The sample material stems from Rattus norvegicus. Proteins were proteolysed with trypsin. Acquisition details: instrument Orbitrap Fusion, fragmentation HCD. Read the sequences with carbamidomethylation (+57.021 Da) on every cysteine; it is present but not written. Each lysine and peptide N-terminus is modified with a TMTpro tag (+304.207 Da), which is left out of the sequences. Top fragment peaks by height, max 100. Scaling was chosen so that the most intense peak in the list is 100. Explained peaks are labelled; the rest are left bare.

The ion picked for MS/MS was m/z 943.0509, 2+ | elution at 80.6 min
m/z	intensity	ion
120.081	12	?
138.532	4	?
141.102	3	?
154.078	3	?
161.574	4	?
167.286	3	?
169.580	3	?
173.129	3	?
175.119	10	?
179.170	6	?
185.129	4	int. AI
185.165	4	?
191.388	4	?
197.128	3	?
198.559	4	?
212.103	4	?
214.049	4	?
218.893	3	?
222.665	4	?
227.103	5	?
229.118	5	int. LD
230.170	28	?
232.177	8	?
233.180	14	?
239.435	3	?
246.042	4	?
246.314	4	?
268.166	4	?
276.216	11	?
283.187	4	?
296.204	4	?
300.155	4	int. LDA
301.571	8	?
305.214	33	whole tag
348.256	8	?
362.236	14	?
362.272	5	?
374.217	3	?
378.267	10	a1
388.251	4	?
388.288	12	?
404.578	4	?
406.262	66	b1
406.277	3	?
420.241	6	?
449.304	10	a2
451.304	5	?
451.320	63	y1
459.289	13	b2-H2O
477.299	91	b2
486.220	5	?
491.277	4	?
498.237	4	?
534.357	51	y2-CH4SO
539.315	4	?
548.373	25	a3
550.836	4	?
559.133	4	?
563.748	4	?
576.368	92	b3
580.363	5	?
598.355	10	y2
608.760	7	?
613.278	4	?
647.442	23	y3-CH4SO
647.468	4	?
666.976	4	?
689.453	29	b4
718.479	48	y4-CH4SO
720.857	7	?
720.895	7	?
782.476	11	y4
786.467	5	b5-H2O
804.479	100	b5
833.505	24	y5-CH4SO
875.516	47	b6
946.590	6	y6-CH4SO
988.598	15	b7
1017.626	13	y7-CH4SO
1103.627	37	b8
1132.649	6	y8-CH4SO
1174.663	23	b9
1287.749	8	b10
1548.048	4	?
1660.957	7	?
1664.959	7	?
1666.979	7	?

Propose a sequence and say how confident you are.
TAVLDAIDALM(ox)K, probability 0.99

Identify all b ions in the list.
b1, b2, b3, b4, b5, b6, b7, b8, b9 and b10.

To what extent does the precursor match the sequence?
m/z calculated: 943.0516. Resulting error: -0.8 ppm.